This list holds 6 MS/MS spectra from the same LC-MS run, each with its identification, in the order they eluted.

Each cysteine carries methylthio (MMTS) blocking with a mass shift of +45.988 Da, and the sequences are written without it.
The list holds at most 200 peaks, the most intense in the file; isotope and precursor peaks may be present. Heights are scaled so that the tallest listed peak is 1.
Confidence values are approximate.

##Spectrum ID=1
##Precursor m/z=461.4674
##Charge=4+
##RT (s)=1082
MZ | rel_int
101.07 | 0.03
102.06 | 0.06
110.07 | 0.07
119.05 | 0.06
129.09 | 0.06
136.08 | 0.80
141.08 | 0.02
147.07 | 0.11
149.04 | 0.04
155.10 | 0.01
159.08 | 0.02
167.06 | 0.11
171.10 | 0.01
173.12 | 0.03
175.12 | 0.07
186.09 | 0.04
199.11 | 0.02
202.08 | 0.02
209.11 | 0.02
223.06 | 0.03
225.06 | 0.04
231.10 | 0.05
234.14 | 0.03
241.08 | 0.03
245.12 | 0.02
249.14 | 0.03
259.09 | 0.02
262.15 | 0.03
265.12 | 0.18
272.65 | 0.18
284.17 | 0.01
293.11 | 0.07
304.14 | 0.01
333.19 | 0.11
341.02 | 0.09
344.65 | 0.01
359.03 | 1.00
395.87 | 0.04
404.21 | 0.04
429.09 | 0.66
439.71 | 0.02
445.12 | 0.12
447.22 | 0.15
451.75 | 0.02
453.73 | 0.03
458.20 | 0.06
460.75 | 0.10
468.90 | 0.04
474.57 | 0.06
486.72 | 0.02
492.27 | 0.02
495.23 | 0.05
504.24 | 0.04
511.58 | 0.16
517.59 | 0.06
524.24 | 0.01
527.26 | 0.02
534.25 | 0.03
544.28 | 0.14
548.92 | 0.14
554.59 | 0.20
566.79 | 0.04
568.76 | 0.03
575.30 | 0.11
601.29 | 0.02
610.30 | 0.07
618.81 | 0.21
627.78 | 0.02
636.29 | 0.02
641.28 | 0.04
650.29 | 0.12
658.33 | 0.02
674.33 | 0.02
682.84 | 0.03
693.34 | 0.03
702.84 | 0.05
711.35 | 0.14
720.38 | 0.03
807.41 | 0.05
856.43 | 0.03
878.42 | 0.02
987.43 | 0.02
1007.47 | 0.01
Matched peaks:
- y1 +R, 175.12
- y2 +S, 262.15
- y3 +A, 333.19
- y5 +PN, 544.28
- y5++, 272.65
- y6 +N, 658.33
- y8 +PT, 856.43
- y10++ +HR, 575.30
- y11++ +S, 618.81
- y12++ +Q, 682.84
- y13++ +G, 711.35
- y13+++, 474.57
- y14+++ +E, 517.59
- b2 +YE, 293.11
- b8, 987.43
- b11++ +PTN, 650.29
- y2-NH3, 245.12
- y5-NH3, 527.26
- y10-NH3++, 566.79
- y11-NH3++, 610.30
- y12-NH3++, 674.33
- y13-NH3++, 702.84
- b11-H2O++, 641.28
- a2, 265.12
- int. AS, 159.08
- int. GQ, 186.09
- int. PT, 199.11
- int. EE-CO, 231.10
- int. EE-H2O, 241.08
- int. EE, 259.09
- int. HRPT, 492.27
- int. PTNPN, 524.24
- immonium Q, 101.07
- immonium E, 102.06
- immonium H, 110.07
- immonium Y, 136.08
Leading candidate: YEEGQSHRPTNPNASR [secure, 99%]
Chemical formula: C75H115N27O28 | Bond coverage: 11 of 15 | Observed mass: 1841.840 Da | Order not fixed by the main ion series: Y1-E2, H7-R8, P9-T10, P12-N13

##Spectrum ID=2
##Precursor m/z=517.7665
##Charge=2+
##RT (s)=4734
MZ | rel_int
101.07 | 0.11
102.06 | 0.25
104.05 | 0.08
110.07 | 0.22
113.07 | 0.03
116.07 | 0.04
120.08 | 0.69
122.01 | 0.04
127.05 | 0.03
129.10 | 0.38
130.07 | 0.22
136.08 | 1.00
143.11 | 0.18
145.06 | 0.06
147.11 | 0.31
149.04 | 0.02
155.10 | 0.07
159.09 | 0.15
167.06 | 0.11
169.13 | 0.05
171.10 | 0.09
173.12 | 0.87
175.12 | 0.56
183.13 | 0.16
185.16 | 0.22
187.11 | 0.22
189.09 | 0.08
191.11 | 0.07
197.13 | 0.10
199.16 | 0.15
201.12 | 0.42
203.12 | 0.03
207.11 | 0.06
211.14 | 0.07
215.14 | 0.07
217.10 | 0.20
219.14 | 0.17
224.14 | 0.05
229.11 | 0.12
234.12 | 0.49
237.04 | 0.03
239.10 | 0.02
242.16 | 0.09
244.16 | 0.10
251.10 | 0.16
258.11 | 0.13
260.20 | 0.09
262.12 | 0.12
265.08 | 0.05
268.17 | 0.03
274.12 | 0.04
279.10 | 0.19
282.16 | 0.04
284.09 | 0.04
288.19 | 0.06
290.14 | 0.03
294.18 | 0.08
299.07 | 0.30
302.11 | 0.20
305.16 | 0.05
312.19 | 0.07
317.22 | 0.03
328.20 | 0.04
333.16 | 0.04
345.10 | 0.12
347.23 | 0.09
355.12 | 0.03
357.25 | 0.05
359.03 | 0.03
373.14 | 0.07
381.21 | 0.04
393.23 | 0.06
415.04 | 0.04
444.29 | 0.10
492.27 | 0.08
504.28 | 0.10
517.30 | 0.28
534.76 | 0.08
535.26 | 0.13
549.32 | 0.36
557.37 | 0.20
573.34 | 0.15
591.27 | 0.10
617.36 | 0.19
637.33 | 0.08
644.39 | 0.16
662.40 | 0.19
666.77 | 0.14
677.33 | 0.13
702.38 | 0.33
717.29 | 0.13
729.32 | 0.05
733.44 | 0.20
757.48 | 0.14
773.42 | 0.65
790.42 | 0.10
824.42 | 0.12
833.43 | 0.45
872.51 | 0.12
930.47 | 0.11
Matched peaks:
- y1 +R, 175.12
- y4 +VGL, 444.29
- y5 +E, 573.34
- y6 +E, 702.38
- y7 +A, 773.42
- b2 +NF, 262.12
- b3 +A, 333.16
- y3-NH3, 328.20
- b7-H2O, 729.32
- a2, 234.12
- a3, 305.16
- immonium E, 102.06
- immonium F, 120.08
Leading candidate: NFAEEVGLR [secure, 99%]
Chemical formula: C45H71N13O15 | Bond coverage: 5 of 8 | Observed mass: 1033.518 Da | Order not fixed by the main ion series: N1-F2, V6-L8
Probable second peptide in the scan: YDLSPITVK, charge 2, m/z 518.29; its peaks: b2 279.10, y3 347.23, y5 557.37, y6 644.39, y7 757.48, y8 872.51

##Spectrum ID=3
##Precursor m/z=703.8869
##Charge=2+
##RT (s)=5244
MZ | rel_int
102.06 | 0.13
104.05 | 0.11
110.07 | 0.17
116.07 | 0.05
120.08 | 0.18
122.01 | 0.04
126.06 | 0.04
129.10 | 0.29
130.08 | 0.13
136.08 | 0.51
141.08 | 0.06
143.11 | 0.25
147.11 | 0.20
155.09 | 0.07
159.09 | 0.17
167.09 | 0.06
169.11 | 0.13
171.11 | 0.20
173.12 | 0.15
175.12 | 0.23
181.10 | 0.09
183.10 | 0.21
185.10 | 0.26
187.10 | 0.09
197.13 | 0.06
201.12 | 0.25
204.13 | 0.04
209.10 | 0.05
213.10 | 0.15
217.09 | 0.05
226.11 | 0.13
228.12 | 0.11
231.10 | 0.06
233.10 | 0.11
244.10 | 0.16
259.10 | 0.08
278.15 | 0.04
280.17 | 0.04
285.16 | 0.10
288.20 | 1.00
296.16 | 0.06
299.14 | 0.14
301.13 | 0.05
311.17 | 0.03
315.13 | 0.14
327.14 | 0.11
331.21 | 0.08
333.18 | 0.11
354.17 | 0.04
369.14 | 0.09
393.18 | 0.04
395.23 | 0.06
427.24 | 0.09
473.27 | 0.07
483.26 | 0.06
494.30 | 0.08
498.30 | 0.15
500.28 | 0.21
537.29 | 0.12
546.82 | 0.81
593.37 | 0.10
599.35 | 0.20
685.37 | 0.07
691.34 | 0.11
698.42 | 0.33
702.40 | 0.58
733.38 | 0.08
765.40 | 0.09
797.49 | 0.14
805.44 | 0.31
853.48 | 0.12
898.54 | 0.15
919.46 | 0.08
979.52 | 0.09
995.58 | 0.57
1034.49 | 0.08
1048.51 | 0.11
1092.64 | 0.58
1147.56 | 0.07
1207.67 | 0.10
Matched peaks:
- y1 +R, 175.12
- y2 +L, 288.20
- y4 +PD, 500.28
- y5 +V, 599.35
- y6 +V, 698.42
- y7 +V, 797.49
- y8 +T, 898.54
- y9 +P, 995.58
- y9++, 498.30
- y10 +P, 1092.64
- y10++, 546.82
- y11 +D, 1207.67
- b3 +AQD, 315.13
- y4-NH3, 483.26
- b7-H2O, 691.34
- int. PPT-H2O, 278.15
- int. PPT, 296.16
- int. PPTV, 395.23
- int. PPTVV, 494.30
- int. PPTVVV, 593.37
Leading candidate: AQDPPTVVVPDLR [secure, 99%]
Chemical formula: C62H103N17O20 | Bond coverage: 10 of 12 | Observed mass: 1405.759 Da | Order not fixed by the main ion series: A1-Q2, P10-D11

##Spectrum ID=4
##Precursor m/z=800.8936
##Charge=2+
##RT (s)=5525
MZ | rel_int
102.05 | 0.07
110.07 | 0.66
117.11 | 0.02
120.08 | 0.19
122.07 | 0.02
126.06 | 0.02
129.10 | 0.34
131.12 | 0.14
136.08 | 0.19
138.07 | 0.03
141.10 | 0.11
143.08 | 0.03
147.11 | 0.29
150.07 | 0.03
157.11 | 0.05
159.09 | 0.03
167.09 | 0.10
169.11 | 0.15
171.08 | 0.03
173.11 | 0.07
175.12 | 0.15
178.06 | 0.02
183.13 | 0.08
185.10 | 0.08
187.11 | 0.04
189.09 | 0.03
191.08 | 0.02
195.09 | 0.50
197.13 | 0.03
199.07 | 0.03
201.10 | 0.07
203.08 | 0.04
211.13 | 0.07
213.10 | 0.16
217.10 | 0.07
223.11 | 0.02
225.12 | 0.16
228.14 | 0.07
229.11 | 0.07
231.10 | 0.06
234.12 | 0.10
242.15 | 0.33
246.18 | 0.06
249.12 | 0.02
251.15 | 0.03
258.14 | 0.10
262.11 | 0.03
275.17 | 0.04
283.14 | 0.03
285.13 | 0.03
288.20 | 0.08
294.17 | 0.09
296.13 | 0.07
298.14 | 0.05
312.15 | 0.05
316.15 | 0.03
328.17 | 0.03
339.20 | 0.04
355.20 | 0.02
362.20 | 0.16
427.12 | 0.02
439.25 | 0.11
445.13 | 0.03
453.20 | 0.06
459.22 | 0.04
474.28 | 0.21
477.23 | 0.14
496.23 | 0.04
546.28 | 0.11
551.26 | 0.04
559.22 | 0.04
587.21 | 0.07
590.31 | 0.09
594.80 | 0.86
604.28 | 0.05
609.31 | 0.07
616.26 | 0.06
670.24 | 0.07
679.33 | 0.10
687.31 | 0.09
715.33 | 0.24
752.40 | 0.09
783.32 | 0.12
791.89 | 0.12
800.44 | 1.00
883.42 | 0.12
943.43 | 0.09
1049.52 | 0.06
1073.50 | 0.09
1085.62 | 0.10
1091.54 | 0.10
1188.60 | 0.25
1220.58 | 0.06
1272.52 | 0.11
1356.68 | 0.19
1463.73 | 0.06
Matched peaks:
- y1 +K, 147.11
- y2 +Q, 275.17
- y3 +S, 362.20
- y4 +D, 477.23
- y5 +L, 590.31
- y10, 1085.62
- y14, 1463.73
- b2 +HG, 195.09
- b3 +T, 296.13
- b4 +C, 445.13
- b6 +AA, 587.21
- y2-NH3, 258.14
- y4-H2O, 459.22
- b4-H2O, 427.12
- b7-H2O, 670.24
- b8-H2O, 783.32
- a2, 167.09
- a6, 559.22
- p-H2O++, 791.89
- int. LDS-H2O, 298.14
- int. LDS, 316.15
- int. PILD, 439.25
- immonium H, 110.07
Leading candidate: HGTCAATLPILDSQK [secure, 99%]
Chemical formula: C67H113N19O22S2 | Bond coverage: 11 of 14 | Observed mass: 1599.773 Da | Order not fixed by the main ion series: T7-I10

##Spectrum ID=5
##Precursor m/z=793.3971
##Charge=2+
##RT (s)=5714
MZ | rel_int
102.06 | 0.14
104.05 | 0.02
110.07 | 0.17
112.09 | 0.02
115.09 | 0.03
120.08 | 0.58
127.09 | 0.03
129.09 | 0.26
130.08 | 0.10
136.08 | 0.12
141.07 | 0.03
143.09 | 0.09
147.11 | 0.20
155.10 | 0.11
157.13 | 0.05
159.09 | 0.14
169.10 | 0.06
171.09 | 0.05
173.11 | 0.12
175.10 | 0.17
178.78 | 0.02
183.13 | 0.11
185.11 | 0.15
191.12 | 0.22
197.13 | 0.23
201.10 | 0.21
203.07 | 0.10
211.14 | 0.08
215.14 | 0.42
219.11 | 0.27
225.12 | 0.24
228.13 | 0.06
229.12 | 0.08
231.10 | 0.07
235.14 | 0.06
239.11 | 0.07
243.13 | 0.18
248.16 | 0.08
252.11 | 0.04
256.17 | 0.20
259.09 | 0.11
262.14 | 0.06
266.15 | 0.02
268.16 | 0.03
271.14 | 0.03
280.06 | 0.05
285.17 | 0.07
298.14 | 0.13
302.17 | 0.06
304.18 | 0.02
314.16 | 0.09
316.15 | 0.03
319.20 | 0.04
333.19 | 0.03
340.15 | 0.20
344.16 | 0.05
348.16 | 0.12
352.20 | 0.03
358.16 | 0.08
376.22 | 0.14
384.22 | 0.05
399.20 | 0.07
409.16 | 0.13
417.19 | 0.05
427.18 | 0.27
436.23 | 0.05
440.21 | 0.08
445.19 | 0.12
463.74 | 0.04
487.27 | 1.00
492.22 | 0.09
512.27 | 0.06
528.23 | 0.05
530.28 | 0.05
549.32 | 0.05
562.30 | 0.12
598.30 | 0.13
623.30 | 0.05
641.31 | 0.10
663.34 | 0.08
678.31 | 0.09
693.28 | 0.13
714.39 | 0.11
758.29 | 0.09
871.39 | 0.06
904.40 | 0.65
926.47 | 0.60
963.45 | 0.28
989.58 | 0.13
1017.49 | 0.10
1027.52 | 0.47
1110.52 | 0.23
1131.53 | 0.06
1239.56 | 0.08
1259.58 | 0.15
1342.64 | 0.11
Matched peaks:
- y2 +DK, 262.14
- y4 +TE, 492.22
- y5 +W, 678.31
- y7 +PE, 904.40
- y8 +I, 1017.49
- y9 +N, 1131.53
- b3 +AAL, 256.17
- b5 +AG, 384.22
- a2, 115.09
- immonium E, 102.06
Leading candidate: AALAGANIPEWTEDK [probable, 90%]
Chemical formula: C70H108N18O24 | Bond coverage: 8 of 14 | Observed mass: 1584.780 Da | Order not fixed by the main ion series: A1-L3, A4-G5, P9-E10, T12-E13, D14-K15
Probable second peptide in the scan: ELDSITPDVQPGWK, charge 2, m/z 792.90; its peaks: y2 333.19, b3 358.16, b4 445.19, y4 487.27, y6 714.39, y8 926.47, y9 1027.52

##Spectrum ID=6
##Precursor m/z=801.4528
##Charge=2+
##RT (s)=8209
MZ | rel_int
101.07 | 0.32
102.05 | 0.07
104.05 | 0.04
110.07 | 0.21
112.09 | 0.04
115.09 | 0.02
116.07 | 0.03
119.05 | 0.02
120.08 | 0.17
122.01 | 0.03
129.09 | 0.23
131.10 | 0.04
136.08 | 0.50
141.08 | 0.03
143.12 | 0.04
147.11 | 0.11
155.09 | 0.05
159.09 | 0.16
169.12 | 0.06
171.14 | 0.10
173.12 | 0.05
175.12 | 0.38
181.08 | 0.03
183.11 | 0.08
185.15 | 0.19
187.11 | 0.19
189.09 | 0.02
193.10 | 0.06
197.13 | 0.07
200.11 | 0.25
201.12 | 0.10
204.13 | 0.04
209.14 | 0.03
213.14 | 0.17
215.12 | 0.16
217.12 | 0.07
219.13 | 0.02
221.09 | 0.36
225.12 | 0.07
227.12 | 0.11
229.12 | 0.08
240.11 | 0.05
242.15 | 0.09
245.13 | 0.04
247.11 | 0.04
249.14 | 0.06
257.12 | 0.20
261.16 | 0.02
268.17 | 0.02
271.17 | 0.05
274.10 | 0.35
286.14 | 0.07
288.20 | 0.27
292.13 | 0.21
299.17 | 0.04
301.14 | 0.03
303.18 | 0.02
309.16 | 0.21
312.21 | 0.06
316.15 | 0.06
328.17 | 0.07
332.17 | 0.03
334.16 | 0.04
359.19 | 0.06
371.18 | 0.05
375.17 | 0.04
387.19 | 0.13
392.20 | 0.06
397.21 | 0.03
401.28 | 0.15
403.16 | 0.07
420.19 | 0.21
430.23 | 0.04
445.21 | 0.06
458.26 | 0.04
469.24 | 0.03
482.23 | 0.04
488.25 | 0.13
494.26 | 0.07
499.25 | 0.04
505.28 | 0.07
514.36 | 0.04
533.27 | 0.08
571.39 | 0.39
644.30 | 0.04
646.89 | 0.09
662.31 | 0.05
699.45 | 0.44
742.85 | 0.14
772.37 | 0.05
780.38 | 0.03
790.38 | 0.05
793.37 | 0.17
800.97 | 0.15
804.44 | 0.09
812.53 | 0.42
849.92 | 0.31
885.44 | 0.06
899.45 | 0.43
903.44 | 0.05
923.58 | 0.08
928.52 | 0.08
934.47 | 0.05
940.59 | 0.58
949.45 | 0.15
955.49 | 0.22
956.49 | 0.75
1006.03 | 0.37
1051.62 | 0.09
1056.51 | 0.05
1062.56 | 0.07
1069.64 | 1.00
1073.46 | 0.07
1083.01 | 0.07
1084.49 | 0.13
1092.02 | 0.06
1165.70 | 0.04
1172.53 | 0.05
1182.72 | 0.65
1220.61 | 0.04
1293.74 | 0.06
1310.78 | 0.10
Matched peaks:
- y1 +R, 175.12
- y2 +L, 288.20
- y3 +I, 401.28
- y5 +GL, 571.39
- y6 +Q, 699.45
- y7 +L, 812.53
- y8 +Q, 940.59
- y9 +E, 1069.64
- y10 +L, 1182.72
- y11 +Q, 1310.78
- b2 +YG, 221.09
- b3 +A, 292.13
- b4 +Q, 420.19
- b5 +L, 533.27
- b6 +E, 662.31
- b7 +Q, 790.38
- y8-NH3, 923.58
- y9-H2O, 1051.62
- y10-NH3, 1165.70
- y11-NH3, 1293.74
- y11-H2O++, 646.89
- b4-NH3, 403.16
- b6-H2O, 644.30
- b7-H2O, 772.37
- b8-H2O, 885.44
- a2, 193.10
- a4, 392.20
- a5, 505.28
- int. QL, 242.15
- int. GAQ, 257.12
- int. QLEQ, 499.25
- immonium Q, 101.07
- immonium E, 102.05
- immonium R-NH3, 112.09
- immonium Y, 136.08
Leading candidate: YGAQLEQLQGLILR [secure, 99%]
Chemical formula: C72H120N20O21 | Bond coverage: 11 of 13 | Observed mass: 1600.891 Da | Order not fixed by the main ion series: Y1-G2, G10-L11

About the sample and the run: Organism: Gallus gallus. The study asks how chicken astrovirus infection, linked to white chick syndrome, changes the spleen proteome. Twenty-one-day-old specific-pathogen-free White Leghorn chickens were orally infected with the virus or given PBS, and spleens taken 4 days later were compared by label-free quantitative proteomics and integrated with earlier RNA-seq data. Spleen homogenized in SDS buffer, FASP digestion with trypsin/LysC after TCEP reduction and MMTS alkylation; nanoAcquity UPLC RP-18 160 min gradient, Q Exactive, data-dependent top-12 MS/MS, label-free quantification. Experimental condition: strain: specific-pathogen-free White Leghorn; material: spleen; time: 4 days post-infection. Protease for the digest: trypsin. The experiment used Q Exactive as its mass spectrometer.